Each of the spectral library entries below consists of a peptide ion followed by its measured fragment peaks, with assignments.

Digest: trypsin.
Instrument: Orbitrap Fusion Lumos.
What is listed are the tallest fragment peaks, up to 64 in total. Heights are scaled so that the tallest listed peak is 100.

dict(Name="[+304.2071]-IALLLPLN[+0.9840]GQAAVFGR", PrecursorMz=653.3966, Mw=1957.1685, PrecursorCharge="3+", ions={183.149: 20, 219.941: 5, 226.814: 47, 226.830: 40, 243.456: 7, 279.970: 5, 290.116: 6, 302.521: 6, 305.213: (5, "whole tag"), 323.225: 7, 326.171: (18, "internal-PLN[+0.9840]"), 361.027: 7, 369.262: 6, 379.209: (8, "y3"), 390.306: (7, "a1"), 397.580: 5, 400.219: 5, 418.300: (22, "b1"), 451.320: 8, 460.950: 5, 467.321: 17, 477.159: 8, 478.274: (7, "y4"), 489.335: (35, "b2"), 510.340: 6, 510.839: 22, 549.311: (10, "y5"), 565.800: (20, "y11^2+"), 574.421: (5, "a3"), 589.859: 6, 602.420: (100, "b3"), 616.388: 15, 620.351: (22, "y6"), 662.387: 11, 680.402: 10, 680.906: 26, 701.860: 6, 715.504: (91, "b4"), 723.449: 7, 737.450: 16, 745.566: 9, 748.417: (10, "y7"), 762.452: 6, 774.466: 8, 805.430: (42, "y8"), 828.588: (29, "b5"), 837.505: 7, 920.459: (46, "y9"), 1033.544: (24, "y10"), 1130.591: (63, "y11")})
Confidence: 0.99